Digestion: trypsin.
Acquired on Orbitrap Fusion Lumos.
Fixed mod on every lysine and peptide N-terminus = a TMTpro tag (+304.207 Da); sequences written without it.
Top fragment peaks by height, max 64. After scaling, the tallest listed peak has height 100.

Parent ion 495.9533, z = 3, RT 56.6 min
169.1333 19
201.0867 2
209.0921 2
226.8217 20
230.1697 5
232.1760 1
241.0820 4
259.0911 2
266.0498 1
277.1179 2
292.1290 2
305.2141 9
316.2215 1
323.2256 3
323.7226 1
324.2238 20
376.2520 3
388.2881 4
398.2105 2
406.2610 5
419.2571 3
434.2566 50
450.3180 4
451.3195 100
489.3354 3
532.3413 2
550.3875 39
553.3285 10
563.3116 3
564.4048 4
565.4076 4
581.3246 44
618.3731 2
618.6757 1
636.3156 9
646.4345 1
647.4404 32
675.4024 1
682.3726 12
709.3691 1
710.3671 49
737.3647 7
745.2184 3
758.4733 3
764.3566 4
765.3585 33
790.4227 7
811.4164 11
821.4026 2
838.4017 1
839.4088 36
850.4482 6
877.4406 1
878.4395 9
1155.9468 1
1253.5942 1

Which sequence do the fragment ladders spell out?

Taking the precursor at m/z 495.9533 with its charge of 3+, we get a neutral mass of 1484.838 Da.

y ions, from the C-terminus, starting at water plus a proton (19.018):
y1 451.3195: +432.3017 = K(+304.21)
y2 550.3875: +99.0680 = V
y3 647.4404: +97.0529 = P
MH+ minus the last y ion: 838.40 = a gap of unknown composition

In the b series, reading runs from the N-terminus and begins at a proton (1.007):
b1 434.2566: +433.2493 = E with the terminal +304.21
b2 581.3246: +147.0680 = F
b3 710.3671: +129.0425 = E
b4 839.4088: +129.0417 = E
(MH+ - H2O) less the final b ion: 628.43 = a gap of unknown composition

Assigned peptide EFEEPVK, theoretical mass 1484.837 Da.

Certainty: 99%
Interpreted peaks: int. EE-H2O 241.0820, int. EE 259.0911, int. FE 277.1179, whole tag 305.2141, y3++ 324.2238, a1 406.2610, b1 434.2566, y1 451.3195, y2 550.3875, a2 553.3285, b2-H2O 563.3116, b2 581.3246, y3 647.4404, a3 682.3726, b3 710.3671, y4-H2O 758.4733, a4 811.4164, b4-H2O 821.4026, b4 839.4088